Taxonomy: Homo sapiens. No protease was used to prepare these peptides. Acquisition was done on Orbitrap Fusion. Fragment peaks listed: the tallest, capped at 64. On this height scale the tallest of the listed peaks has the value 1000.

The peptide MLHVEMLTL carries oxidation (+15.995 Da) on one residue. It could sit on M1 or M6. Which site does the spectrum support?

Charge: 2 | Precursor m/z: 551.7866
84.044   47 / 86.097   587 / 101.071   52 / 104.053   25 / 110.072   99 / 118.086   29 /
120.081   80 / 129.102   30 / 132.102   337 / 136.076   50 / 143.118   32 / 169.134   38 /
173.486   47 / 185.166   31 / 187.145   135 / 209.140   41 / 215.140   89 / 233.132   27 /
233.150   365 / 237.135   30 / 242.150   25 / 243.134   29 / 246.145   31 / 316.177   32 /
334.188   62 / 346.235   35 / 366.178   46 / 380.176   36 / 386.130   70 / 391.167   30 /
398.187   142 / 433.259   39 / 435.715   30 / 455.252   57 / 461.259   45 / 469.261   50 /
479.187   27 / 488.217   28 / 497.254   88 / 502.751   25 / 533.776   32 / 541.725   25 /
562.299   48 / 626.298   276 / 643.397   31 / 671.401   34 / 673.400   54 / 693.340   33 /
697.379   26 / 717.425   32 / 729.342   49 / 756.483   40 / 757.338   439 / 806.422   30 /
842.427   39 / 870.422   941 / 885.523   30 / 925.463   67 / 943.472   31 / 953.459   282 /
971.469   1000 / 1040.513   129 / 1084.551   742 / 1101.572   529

M1 is the modified position, so the peptide reads M[Oxidation]LHVEMLTL. A fit to b3 at 398.187, b4 at 497.254 and b5 at 626.298 is obtained with M1 and not with M6.

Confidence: secure, 99%
Identified fragments: 84.044 -> immonium E-H2O; 86.097 -> immonium L/I; 104.053 -> immonium M; 110.072 -> immonium H; 132.102 -> y1; 209.140 -> internal HV-CO; 215.140 -> y2-H2O; 233.132 -> a2; 233.150 -> y2; 237.135 -> internal HV; 334.188 -> b3-CH4SO; 346.235 -> y3; 366.178 -> internal HVE; 380.176 -> b3-H2O; 398.187 -> b3; 433.259 -> b4-CH4SO; 435.715 -> b7^2; 469.261 -> y8-H2O^2; 497.254 -> b4; 562.299 -> b5-CH4SO; 626.298 -> b5; 693.340 -> b6-CH4SO; 729.342 -> a6; 757.338 -> b6; 806.422 -> b7-CH4SO; 842.427 -> a7; 870.422 -> b7; 943.472 -> a8; 953.459 -> b8-H2O; 971.469 -> b8